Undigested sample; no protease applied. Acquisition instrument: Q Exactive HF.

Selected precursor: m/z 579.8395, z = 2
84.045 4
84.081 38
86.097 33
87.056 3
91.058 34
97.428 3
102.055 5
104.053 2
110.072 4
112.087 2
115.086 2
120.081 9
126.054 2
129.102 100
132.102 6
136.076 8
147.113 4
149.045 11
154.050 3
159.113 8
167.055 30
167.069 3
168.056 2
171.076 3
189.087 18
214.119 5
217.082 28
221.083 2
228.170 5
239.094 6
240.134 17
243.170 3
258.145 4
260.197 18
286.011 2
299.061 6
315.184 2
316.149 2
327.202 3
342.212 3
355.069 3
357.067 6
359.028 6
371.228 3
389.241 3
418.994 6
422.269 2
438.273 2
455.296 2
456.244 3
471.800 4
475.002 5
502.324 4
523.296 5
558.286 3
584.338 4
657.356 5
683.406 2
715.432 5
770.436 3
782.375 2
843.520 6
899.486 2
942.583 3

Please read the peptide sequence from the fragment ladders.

For the precursor at m/z 579.8395 in charge state 2+, the neutral mass is 1157.664 Da.

y ions in order from the C-terminus, measured from water plus a proton (19.018):
y1 132.102: +113.084 = L/I
y2 260.197: +128.095 = K
y3 389.241: +129.044 = E
y4 502.324: +113.083 = L/I
y6 715.432: +213.108 = a gap that could be G + R, or N + V
y7 843.520: +128.088 = K
y8 942.583: +99.063 = V
Interval from the last y ion to the full peptide (MH+): 216.09 = a gap that could be C + L/I, or D + T, or E + S

b series, reading in from the N-terminus, initial value a proton (1.007):
b2 217.082: +216.075 = a gap that could be C + L/I, or D + T, or E + S
b3 316.149: +99.067 = V
b5 558.286: +242.137 = a gap that could be E + L/I, or K + N
b6 657.356: +99.070 = V
b7 770.436: +113.080 = L/I
b8 899.486: +129.050 = E
From the last b ion to the whole peptide (MH+ - H2O): 241.18 = a gap that could be K + L/I

Given the precursor mass, the b ion at 558.286 and the y ion at 715.432 break bonds that are 114.04 apart: N

These singly charged ions give only part of the sequence: [216.075]VKNVLEKL. L = Leu or Ile.

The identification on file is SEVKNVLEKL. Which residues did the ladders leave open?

216.075 = SE (calculated 216.075)
Peptide mass: 1157.666 Da (calculated).

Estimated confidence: very high
Annotation:
y1+ +L 132.102
y2+ +K 260.197
y3+ +E 389.241
y4+ +L 502.324
y6+ +NV 715.432
y7+ +K 843.520
y7++ 422.269
y8+ +V 942.583
y8++ 471.800
b2+ +SE 217.082
b3+ +V 316.149
b5+ +KN 558.286
b6+ +V 657.356
b7+ +L 770.436
b8+ +E 899.486
y2-NH3+ 243.170
y3-H2O+ 371.228
a2+ 189.087
int NVL 327.202
int VKN 342.212
int KNVL 455.296
int NVLE 456.244
imm E-H2O 84.045
imm K-NH3 84.081
imm L/I 86.097
imm N 87.056
imm E 102.055